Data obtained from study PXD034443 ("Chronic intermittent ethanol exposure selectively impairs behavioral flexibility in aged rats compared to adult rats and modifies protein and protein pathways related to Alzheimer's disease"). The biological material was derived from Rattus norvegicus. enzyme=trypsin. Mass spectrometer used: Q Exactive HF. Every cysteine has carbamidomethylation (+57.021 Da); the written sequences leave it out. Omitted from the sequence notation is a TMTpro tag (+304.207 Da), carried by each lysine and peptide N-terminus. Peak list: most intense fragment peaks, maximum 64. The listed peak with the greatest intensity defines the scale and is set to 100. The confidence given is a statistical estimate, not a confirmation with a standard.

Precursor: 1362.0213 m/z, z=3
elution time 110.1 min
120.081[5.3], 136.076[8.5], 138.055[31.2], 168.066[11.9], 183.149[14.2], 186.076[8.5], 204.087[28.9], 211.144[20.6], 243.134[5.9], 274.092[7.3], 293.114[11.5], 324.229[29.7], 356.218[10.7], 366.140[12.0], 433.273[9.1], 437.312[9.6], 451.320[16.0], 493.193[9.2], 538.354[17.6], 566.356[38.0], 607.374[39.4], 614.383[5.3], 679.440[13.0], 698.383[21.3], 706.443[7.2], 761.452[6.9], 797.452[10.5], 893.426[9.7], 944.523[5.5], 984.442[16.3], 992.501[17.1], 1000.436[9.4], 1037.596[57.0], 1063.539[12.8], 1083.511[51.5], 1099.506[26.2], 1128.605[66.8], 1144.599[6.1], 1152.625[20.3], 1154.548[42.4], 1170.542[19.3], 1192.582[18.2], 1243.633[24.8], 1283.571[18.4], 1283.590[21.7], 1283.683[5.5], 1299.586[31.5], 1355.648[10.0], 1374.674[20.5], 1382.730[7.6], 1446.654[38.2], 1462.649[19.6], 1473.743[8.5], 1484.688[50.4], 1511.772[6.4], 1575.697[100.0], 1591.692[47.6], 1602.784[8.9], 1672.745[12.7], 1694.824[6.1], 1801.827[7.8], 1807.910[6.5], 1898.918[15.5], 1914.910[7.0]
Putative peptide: QCDEFVAEYEPLLLEILVEVM(+15.99)DPSFVCSK
Conf.: 70%
Runners-up: QCDEFVAEYEP(+15.99)LLLEILVEVMDPSFVCSK (prob. 25%)
Same sequence; the site is what is uncertain.
Protein: Prosaposin (Psap, P10960)
Organism: Rattus norvegicus
Observed mass: 4083.042 Da
Matched peaks (best match): 120.08 (imm F), 136.08 (imm Y), 324.23 (int(PLL)), 356.22 (int(LLE)), 433.27 (b1), 437.31 (int(PLLL)), 451.32 (y1), 493.19 (int(AEYE)), 538.35 (y2), 566.36 (int(PLLLE)), 679.44 (int(PLLLEI)), 698.38 (y3), 797.45 (y4), 944.52 (y5), 984.44 (b5), 1083.51 (b6), 1128.61 (y7), 1154.55 (b7), 1243.63 (y8), 1283.59 (b8), 1446.65 (b9), 1575.70 (b10), 1672.75 (b11), 1898.92 (b13)